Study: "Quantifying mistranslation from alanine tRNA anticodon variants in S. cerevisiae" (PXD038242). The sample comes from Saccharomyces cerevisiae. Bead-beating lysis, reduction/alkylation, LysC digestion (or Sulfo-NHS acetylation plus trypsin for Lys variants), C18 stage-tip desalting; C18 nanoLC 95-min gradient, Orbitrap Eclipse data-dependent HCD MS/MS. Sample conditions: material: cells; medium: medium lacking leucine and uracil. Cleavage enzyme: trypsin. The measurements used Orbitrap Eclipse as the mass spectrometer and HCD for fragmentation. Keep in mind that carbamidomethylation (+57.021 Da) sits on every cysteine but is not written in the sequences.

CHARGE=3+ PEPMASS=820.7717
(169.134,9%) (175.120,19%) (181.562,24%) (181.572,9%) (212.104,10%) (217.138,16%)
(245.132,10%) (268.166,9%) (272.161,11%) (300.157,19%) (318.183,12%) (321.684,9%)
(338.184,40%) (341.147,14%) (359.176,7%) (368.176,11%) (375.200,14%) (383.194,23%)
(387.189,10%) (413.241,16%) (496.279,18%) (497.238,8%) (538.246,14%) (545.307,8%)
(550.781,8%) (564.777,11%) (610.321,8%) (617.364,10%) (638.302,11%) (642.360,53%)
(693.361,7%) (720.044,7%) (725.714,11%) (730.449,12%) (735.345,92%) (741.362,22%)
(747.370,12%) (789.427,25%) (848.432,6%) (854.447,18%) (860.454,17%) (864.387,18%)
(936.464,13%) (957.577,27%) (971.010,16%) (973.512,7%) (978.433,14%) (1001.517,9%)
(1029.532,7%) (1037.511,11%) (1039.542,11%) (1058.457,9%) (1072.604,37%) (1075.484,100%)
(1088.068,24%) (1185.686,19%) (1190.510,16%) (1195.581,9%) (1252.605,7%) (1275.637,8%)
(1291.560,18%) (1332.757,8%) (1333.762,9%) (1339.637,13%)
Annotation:
ion	m/z
y9	1072.604
y8	957.577
y18²⁺	1088.068
y10	1185.686
y1	175.120
y16²⁺	971.010
y6	730.449
b10²⁺	564.777
y17²⁺	1039.542
y18³⁺	725.714
y5	617.364
b3-H2O	268.166
y11 13C	1333.762
y11	1332.757
Leading candidate: ATLPHGK[Acetyl]EDHFIDGK[Acetyl]ILELSR
Certainty: leaning, 80%
Alternatives: anything else, doubtful, 20%
Observed mass: 2459.293 Da